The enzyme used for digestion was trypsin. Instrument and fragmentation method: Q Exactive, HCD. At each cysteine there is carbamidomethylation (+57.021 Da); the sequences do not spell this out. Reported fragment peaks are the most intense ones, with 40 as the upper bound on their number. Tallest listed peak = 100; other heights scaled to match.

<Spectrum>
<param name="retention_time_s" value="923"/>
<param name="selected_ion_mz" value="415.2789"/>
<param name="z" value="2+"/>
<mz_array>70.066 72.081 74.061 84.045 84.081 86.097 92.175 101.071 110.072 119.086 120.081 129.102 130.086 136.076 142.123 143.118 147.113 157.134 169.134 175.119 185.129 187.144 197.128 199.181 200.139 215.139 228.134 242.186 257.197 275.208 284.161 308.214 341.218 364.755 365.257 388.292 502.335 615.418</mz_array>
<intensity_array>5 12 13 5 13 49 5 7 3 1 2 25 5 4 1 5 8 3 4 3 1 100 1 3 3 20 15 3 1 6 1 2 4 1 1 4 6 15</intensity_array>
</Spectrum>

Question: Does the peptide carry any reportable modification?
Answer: None.

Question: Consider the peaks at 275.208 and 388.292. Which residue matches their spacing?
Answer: Peak-to-peak difference 113.084; matches leucine or isoleucine (L/I), residue mass 113.084.

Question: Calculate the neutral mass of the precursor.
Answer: Applying (m/z − 1.00728) × 2 yields 828.543 Da.

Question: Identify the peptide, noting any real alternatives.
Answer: TLINIKK
Assignment confidence: 0.99

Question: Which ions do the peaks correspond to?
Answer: 74.06 a1, 84.08 imm K-NH3, 86.10 imm L/I, 129.10 y1-H2O, 130.09 y1-NH3, 147.11 y1, 187.14 a2, 197.13 b2-H2O, 200.14 int. IN-CO, 215.14 b2, 228.13 int. IN, 242.19 int. IK, 257.20 y2-H2O, 275.21 y2, 308.21 y5++, 341.22 int. LIN, 364.76 y6++, 388.29 y3, 502.34 y4, 615.42 y5

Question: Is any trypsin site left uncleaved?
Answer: 1 skipped, after K6.

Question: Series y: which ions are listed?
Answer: y1, y2, y3, y4, y5 and y6.